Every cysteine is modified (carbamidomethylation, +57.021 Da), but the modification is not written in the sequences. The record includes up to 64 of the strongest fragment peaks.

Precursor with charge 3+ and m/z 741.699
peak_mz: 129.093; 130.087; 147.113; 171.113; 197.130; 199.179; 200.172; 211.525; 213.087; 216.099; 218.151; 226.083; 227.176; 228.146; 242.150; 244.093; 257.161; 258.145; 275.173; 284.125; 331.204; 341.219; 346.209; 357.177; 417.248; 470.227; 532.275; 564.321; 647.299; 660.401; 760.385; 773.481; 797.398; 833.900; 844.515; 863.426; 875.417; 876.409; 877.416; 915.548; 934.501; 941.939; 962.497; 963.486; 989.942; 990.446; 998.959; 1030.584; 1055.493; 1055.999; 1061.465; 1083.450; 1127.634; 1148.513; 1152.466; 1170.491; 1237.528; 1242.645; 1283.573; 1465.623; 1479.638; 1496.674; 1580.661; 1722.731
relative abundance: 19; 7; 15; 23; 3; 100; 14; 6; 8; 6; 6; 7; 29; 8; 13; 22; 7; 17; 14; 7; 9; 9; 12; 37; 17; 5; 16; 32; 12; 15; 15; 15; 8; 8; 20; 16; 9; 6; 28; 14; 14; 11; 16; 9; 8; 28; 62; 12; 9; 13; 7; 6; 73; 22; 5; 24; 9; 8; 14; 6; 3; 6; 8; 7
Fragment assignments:
mz,ion
147.113,y1
275.173,y2
346.209,y3
417.248,y4
532.275,y5
647.299,y6
760.385,y7
875.417,y8
1083.450,y10
1170.491,y11
1283.573,y12
1496.674,y14
833.900,y16++
877.416,y17++
941.939,y18++
998.959,y19++
1055.493,y20++
227.176,b2
341.219,b3
130.087,y1-NH3
257.161,y2-H2O
258.145,y2-NH3
990.446,y19-NH3++
199.179,a2
171.113,int(GL)
216.099,int(NE-CO)
226.083,int(NE-H2O)
244.093,int(NE)
357.177,int(INE)
1055.999,y20++ iso1
Top candidate: IINESGLNVISADDLDDAAQK plus a sodium ion in place of a proton (+21.982 Da), site not determined
Match confidence: probable, 90%
From protein: Succinate--CoA ligase [ADP-forming] subunit beta (sucC, Q57AX2); Neutral mass: 2222.075 Da

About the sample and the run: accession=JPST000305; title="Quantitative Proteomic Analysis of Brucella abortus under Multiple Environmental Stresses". Organism: Brucella abortus. Cleaved with trypsin. The mass spectrometer was Q Exactive.